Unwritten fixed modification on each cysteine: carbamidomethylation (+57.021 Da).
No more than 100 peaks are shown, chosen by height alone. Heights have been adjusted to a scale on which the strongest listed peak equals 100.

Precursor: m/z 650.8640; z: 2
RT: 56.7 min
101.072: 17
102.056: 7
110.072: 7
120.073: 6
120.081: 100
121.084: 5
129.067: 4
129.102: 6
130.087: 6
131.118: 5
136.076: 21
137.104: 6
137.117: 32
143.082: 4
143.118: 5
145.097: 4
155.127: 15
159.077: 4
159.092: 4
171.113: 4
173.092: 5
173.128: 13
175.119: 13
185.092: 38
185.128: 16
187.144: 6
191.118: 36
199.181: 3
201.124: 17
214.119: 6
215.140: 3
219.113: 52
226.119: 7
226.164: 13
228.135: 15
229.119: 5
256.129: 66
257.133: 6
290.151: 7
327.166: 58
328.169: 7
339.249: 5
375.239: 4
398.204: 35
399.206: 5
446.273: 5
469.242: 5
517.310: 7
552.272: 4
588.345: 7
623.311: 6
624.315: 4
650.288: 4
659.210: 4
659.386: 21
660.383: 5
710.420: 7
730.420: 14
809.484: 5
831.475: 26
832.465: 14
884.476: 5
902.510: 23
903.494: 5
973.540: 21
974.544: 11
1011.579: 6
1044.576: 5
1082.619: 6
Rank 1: FAATTVEEILAK[Label:13C(6)15N(2)] [fairly high]
Elemental formula: C53[13C]6H97N11[15N]2O19; Monoisotopic mass: 1299.7166 Da; Precursor mass error: -2.4 ppm; Share of listed intensity explained: 32%; Bonds covered: 7 of 11; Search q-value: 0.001; Protein: 182 kDa tankyrase-1-binding protein (TNKS1BP1, Q9C0C2); Location: 156-167; Neutral mass: 1299.713 Da
Peak labels: imm. E 102.056, imm. F 120.081, imm. F iso1 121.084, y1-18 137.117, y1 155.127, a2 191.118, b2 219.113, y2 226.164, b3 290.151, y3 339.249, y6 710.420, y7 809.484, y9 1011.579, y10 1082.619

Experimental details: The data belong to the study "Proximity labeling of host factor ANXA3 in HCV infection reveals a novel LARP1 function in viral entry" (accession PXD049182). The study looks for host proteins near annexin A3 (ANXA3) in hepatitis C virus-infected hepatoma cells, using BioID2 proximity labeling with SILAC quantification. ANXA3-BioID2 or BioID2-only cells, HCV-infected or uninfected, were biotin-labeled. The peptides result from digestion with trypsin. Instrument used: Q Exactive. Fragmentation used: HCD.